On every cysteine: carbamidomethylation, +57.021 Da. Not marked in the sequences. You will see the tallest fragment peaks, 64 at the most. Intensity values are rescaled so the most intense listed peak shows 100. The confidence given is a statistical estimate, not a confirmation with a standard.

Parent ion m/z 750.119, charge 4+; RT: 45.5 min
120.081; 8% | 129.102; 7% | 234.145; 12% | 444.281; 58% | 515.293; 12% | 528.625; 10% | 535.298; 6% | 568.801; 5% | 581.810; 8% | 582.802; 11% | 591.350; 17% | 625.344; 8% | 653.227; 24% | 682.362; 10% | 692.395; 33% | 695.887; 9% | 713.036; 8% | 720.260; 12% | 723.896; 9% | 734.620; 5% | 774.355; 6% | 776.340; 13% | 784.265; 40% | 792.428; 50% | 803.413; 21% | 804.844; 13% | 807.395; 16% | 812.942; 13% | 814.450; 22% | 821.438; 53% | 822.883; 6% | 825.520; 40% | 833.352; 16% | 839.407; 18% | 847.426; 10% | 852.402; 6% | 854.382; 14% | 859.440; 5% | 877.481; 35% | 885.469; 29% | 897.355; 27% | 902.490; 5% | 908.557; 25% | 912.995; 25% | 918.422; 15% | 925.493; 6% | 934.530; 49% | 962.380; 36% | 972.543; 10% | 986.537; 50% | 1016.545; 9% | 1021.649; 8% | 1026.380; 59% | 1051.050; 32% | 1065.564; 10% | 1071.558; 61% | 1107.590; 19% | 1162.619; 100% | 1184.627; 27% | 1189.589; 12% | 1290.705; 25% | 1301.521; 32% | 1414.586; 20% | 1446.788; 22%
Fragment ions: 234.145 is y(2) | 444.281 is y(4) | 591.350 is y(5) | 692.395 is y(6) | 821.438 is y(7) | 934.530 is y(8) | 1065.564 is y(9) | 1162.619 is y(10) | 581.810 is y(10)++ | 1290.705 is y(11) | 1446.788 is y(13) | 723.896 is y(13)++ | 792.428 is y(14)++ | 528.625 is y(14)+++ | 877.481 is y(16)++ | 912.995 is y(17)++ | 986.537 is y(18)++ | 1051.050 is y(19)++ | 1107.590 is y(20)++ | 653.227 is b(5) | 784.265 is b(6) | 897.355 is b(7) | 1026.380 is b(8) | 1301.521 is b(11) | 1414.586 is b(12) | 776.340 is b(13)++ | 804.844 is b(14)++ | 854.382 is b(15)++ | 918.422 is b(16)++ | 129.102 is y(1)-H2O | 833.352 is b(7)-CH4SO | 120.081 is imm. F
Possible peptides:
  KDM(ox)M(ox)DMLEFAGLHGVKPMIETFPLSK	0.90
Mods: oxidation on M3 and oxidation on M4 | Chemical formula: C133H213N31O39S4 | Calculated monoisotopic mass: 2996.4520 Da | Cleavages seen: 19 of 25 | Source protein: Enoyl reductase (ER) domain-containing protein (PPAR00522_LOCUS15430, A0A7S0VAU5) | Position in protein: 374-399 | Order not fixed by the main ion series: K1-D5, P23-L24, S25-K26

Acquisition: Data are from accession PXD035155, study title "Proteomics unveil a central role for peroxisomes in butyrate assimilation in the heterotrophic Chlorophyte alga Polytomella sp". The sample derives from Polytomella sp. SAG 198.80. The study asks which metabolic pathways let the non-photosynthetic green alga Polytomella sp. assimilate butyrate, a volatile fatty acid found in dark fermentation effluents. Cells were grown on acetate or butyrate at 1 gC/L, sampled in exponential phase and compared by label-free quantitative proteomics, with three biological replicates per carbon source. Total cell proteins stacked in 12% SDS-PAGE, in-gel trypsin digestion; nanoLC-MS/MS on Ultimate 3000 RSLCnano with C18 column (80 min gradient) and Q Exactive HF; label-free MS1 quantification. Experimental condition: strain: SAG 198.80; material: cells; medium: HBP medium with butyrate (1 gC/L); time: exponential growth phase. Cleavage enzyme: trypsin. These spectra were measured on Q Exactive HF.